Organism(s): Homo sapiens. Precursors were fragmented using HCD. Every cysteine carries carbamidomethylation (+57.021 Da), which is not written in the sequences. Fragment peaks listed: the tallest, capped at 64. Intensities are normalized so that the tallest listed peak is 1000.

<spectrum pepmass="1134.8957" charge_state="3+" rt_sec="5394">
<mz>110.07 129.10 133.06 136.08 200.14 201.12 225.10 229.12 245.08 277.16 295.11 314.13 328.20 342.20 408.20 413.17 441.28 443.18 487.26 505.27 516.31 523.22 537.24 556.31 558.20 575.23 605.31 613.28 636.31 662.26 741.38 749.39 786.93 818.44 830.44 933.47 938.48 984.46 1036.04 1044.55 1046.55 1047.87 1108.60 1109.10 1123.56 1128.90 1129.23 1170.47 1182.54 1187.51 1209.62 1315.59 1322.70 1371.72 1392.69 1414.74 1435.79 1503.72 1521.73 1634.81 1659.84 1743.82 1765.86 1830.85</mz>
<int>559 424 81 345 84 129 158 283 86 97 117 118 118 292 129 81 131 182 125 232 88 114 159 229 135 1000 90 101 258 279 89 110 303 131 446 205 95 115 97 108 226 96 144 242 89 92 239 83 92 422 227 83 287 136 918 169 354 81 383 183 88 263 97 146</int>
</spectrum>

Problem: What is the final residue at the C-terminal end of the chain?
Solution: N (asparagine).

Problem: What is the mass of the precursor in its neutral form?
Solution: Multiplying (m/z − 1.00728) by 3 gives a neutral mass of 3401.665 Da.

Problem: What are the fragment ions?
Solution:
133.06,y1
575.23,y5
662.26,y6
1187.51,y11
1743.82,y16
1830.85,y17
984.46,y18 2+
200.14,b2
328.20,b3
441.28,b4
556.31,b5
818.44,b7
933.47,b8
1046.55,b9
1209.62,b10
605.31,b10 2+
1322.70,b11
1435.79,b12
786.93,b13 2+
830.44,b14 2+
1044.55,b18 2+
1108.60,b19 2+
1414.74,b25 2+
245.08,y2-NH3
558.20,y5-NH3
1036.04,b18-NH3 2+
1128.90,precursor-H2O 3+
1129.23,precursor-NH3 3+
201.12,internal SL
225.10,internal HS
229.12,internal LD
277.16,internal LY
314.13,internal PTD
413.17,internal PGEE
443.18,internal PTDE
505.27,internal DLYL
613.28,internal PGEELS
110.07,imm. H
136.08,imm. Y
1109.10,b19 2+ iso1

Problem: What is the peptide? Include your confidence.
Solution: KAQLDYVDLYLIHSPMSLKPGEELSPTDEN 0.99

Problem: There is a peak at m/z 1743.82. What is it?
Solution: The ion observed at m/z 1743.82 is y16. It represents the last 16 residues (PMSLKPGEELSPTDEN), charge 1+.